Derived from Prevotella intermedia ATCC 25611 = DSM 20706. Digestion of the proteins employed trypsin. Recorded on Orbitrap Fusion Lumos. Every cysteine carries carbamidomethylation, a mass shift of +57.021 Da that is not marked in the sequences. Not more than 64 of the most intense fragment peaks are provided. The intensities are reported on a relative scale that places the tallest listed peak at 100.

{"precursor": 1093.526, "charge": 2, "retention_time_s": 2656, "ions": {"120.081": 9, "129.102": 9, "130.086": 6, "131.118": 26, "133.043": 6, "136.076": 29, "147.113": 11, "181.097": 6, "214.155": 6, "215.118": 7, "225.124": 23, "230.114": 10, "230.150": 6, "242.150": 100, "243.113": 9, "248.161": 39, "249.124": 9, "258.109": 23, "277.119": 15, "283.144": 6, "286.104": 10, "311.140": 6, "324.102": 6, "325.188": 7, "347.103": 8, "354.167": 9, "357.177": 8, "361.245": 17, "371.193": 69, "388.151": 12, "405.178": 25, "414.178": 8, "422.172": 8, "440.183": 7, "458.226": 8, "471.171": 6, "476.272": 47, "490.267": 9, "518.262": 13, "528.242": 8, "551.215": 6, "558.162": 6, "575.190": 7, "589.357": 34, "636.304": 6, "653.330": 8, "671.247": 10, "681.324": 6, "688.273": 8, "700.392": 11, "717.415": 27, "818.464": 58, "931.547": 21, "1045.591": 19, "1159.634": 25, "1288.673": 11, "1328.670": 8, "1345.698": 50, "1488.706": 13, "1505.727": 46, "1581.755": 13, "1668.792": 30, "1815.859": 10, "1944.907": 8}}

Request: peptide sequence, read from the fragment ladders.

Precursor neutral mass is 2185.037 Da (m/z 1093.526, charge state 2+).

y series, C-terminal end first, starting from the mass of water plus a proton (19.018):
y1 147.113: +128.095 = K
y2 248.161: +101.048 = T
y3 361.245: +113.084 = L/I
y4 476.272: +115.027 = D
y5 589.357: +113.085 = L/I
y6 717.415: +128.058 = Q
y7 818.464: +101.049 = T
y8 931.547: +113.083 = L/I
y9 1045.591: +114.044 = N
y10 1159.634: +114.043 = N
y11 1288.673: +129.039 = E
y12 1345.698: +57.025 = G
y13 1505.727: +160.029 = C(+57.02)
y14 1668.792: +163.065 = Y
y15 1815.859: +147.067 = F
y16 1944.907: +129.048 = E
From the last y ion to the intact peptide (MH+): 241.14 = a gap that may be L/I + Q (this step gives no order)

Here is the b series, read from the N-terminus and starting from a proton (1.007):
b2 242.150: +241.143 = a gap that may be L/I + Q (this step gives no order)
b3 371.193: +129.043 = E
b4 518.262: +147.069 = F
b5 681.324: +163.062 = Y

Putting the steps together: (241.143 Da)EFYCGENNLTQLDLTK. This is not a full sequence. L is written for L/I.

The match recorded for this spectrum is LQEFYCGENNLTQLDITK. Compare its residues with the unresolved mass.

241.143 = LQ (calculated 241.143)
Total: 2185.036 Da calculated, 2185.037 Da from the precursor.

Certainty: 0.99
Peak annotations:
- Imm-F, 120.081
- y1-H2O, 129.102
- y1-NH3, 130.086
- Imm-C(cam), 133.043
- Imm-Y, 136.076
- y1, 147.113
- a2, 214.155
- b2-NH3, 225.124
- int TQ, 230.114
- y2-H2O, 230.150
- b2, 242.150
- y2, 248.161
- int EF-CO, 249.124
- int QE, 258.109
- int EF, 277.119
- int FY-CO, 283.144
- int FY, 311.140
- int YC, 324.102
- int CGE, 347.103
- b3-NH3, 354.167
- int QLD, 357.177
- y3, 361.245
- b3, 371.193
- int QEF, 405.178
- int EFY-H2O, 422.172
- int EFY, 440.183
- int TQLD, 458.226
- int FYC, 471.171
- y4, 476.272
- a4, 490.267
- b4, 518.262
- y5, 589.357
- a5, 653.330
- b5, 681.324
- y6-NH3, 700.392
- y6, 717.415
- y7, 818.464
- y8, 931.547
- y9, 1045.591
- y10, 1159.634
- y11, 1288.673
- y12-NH3, 1328.670
- y12, 1345.698
- y13-NH3, 1488.706
- y13, 1505.727
- y14, 1668.792
- y15, 1815.859
- y16, 1944.907